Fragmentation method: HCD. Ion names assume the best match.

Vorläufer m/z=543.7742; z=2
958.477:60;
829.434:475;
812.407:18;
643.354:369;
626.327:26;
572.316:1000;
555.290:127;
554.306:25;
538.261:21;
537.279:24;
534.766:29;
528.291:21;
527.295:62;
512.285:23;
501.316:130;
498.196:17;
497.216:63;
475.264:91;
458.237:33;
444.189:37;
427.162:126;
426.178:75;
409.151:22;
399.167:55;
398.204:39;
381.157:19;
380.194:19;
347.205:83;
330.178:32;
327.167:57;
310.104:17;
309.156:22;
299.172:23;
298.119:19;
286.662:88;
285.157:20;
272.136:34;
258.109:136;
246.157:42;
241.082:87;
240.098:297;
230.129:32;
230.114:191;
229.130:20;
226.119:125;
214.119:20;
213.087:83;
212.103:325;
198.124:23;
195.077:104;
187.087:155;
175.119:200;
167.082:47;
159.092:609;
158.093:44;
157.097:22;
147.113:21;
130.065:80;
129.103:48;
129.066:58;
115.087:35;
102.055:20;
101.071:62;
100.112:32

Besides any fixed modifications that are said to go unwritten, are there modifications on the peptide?
No, nothing to report.

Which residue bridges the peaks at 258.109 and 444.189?
A residue mass of 186.079, that of tryptophan (W), matches the observed gap of 186.080.

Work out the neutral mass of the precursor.
1085.534 Da, i.e. (m/z − 1.00728) × 2.

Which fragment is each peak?
- 175.119: y1 +R
- 246.157: y2 +A
- 347.205: y3 +T
- 475.264: y4 +Q
- 572.316: y5 +P
- 286.662: y5++
- 643.354: y6 +A
- 829.434: y7 +W
- 958.477: y8 +E
- 258.109: b2 +QE
- 444.189: b3 +W
- 158.093: y1-NH3
- 229.130: y2-NH3
- 330.178: y3-NH3
- 458.237: y4-NH3
- 554.306: y5-H2O
- 555.290: y5-NH3
- 626.327: y6-NH3
- 812.407: y7-NH3
- 240.098: b2-H2O
- 241.082: b2-NH3
- 426.178: b3-H2O
- 427.162: b3-NH3
- 497.216: b4-H2O
- 498.196: b4-NH3
- 101.071: a1
- 230.114: a2
- 534.766: p-H2O++
- 198.124: int PQ-CO
- 226.119: int PQ
- 309.156: int PQT-H2O
- 327.167: int PQT
- 398.204: int APQT
- 102.055: E immonium
- 159.092: W immonium

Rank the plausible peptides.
{"QEWAPQTAR": "99%"}